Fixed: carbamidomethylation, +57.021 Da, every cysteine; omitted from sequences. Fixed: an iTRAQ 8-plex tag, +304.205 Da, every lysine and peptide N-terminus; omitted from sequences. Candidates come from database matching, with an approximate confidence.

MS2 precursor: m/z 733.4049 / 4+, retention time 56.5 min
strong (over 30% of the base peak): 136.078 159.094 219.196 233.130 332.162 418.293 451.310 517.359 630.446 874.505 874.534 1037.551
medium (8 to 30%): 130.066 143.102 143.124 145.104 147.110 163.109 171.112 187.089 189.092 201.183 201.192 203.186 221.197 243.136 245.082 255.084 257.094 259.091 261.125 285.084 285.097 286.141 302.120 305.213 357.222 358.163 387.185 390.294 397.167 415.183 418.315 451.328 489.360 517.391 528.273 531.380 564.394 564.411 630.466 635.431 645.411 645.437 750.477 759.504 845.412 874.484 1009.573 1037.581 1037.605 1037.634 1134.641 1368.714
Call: LVIEDYPYAVDGLEIWDAIK (prob. 0.99)
Modified residues: only the fixed ones
Formula: C124[13C]14H212N28[15N]2O39
Mass error: -1.1 ppm
Backbone bonds with an ion: 12 of 19
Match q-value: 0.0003
Measured neutral mass: 2929.590 Da
What each peak is:
136.078 immonium Y
159.094 immonium W
171.112 internal-AV
390.294 a1
418.293 b1
451.310 y1
489.360 a2
517.359 b2
564.394 y2
630.446 b3
635.431 y3
750.477 y4
759.504 b4
874.505 b5
1009.573 a6
1037.581 b6
1134.641 b7
1368.714 b9

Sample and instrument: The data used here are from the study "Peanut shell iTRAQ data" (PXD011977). Sample origin: Arachis hypogaea. Conditions of this sample: run type: fraction series; material: shell; extract: high-pH reversed-phase peptide fraction; itraq channels: mixed treatment conditions. Proteins were cut into peptides with trypsin. Mass spectrometer: TripleTOF 5600.